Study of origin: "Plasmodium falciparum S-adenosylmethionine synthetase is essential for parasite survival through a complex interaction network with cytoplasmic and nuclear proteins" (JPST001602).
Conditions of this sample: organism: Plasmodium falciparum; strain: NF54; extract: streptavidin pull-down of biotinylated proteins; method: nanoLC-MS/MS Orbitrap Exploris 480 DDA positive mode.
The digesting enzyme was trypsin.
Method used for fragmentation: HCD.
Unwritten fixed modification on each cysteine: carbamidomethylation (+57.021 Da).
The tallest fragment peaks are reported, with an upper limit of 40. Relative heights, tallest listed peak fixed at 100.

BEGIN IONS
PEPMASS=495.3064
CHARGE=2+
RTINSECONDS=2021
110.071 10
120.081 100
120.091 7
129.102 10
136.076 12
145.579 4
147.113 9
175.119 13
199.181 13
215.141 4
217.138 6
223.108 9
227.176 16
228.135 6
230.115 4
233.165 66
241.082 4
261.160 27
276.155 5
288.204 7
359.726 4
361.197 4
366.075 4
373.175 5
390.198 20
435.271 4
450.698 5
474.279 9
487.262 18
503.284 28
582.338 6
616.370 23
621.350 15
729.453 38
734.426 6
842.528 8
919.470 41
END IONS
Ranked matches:
#1 FLIIINEK | confident
Error: +2.6 ppm
Intensity explained: 66%
Bonds covered: 7 of 7
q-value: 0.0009
Precursor neutral mass: 988.598 Da
Order not shown by the fragments: none
Annotated peaks:
m/z 120.08: F immonium
m/z 129.10: y1-18
m/z 147.11: y1
m/z 199.18: int(LI-28)
m/z 227.18: int(LI)
m/z 228.14: int(IN)
m/z 233.17: a2
m/z 261.16: b2
m/z 276.16: y2
m/z 373.18: y3-17
m/z 390.20: y3
m/z 503.28: y4
m/z 616.37: y5
m/z 729.45: y6
m/z 842.53: y7